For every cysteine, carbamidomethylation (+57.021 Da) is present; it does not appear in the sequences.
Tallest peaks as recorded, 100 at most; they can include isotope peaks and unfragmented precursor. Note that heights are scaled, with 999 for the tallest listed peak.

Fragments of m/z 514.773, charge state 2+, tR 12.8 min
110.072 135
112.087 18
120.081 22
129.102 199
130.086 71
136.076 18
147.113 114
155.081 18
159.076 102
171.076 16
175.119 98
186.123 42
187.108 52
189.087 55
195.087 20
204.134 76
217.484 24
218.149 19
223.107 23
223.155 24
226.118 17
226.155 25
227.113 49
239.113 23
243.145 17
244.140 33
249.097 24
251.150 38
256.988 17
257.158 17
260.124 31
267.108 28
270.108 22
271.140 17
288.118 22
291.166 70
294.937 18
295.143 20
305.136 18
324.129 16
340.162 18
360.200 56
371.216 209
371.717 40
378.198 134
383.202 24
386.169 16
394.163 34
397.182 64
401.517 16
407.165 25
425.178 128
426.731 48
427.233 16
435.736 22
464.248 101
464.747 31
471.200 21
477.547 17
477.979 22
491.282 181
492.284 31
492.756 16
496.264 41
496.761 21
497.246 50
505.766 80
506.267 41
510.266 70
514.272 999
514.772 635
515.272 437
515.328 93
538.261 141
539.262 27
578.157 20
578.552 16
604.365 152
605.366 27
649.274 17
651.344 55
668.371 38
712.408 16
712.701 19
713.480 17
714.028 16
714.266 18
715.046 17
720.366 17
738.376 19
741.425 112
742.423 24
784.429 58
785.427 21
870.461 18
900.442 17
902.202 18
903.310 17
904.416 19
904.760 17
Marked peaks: 147.113 y1+ +K, 204.134 y2+ +G, 291.166 y3+ +S, 378.198 y4+ +S, 491.282 y5+ +I, 604.365 y6+ +I, 741.425 y7+ +H, 371.216 y7++, 870.461 y8+ +E, 435.736 y8++, 464.248 y9++ +G, 159.076 b2+ +TG, 288.118 b3+ +E, 425.178 b4+ +H, 538.261 b5+ +I, 651.344 b6+ +I, 738.376 b7+ +S, 129.102 y1-H2O+, 130.086 y1-NH3+, 186.123 y2-H2O+, 187.108 y2-NH3+, 426.731 y8-H2O++, 270.108 b3-H2O+, 407.165 b4-H2O+, 720.366 b7-H2O+, 260.124 a3+, 397.182 a4+, 510.266 a5+, 505.766 p-H2O++, 514.772 p++, 223.155 internal HI-CO, 239.113 internal EH-CO, 249.097 internal EH-H2O, 251.150 internal HI, 267.108 internal EH, 324.129 internal GEH, 110.072 imm(H), 371.717 y7++ iso1, 427.233 y8-H2O++ iso1, 464.747 y9++ iso1, 492.284 y5+ iso1, 506.267 p-H2O++ iso1, 515.272 p++ iso1, 539.262 b5+ iso1, 605.366 y6+ iso1, 742.423 y7+ iso1
Putative peptide: TGEHIISSGK - 99%
Modified residues: none
Formula: C43H73N13O16
Calculated monoisotopic mass: 1027.5298 Da
Matched intensity: 62%
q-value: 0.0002
Source protein: Uncharacterized conserved protein, contains RCC1 domain (A0A0F7SQB7)
Observed mass: 1027.531 Da

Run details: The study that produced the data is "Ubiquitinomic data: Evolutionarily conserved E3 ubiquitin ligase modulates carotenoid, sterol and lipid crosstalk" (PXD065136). This one is from Phaffia rhodozyma. The sample: strain: CBS 6938; genotype: wild type; material: cells; time: 12 h culture; extract: K-ε-GG ubiquitin remnant peptide enrichment. Protease: trypsin. Setup: Q Exactive HF-X, HCD.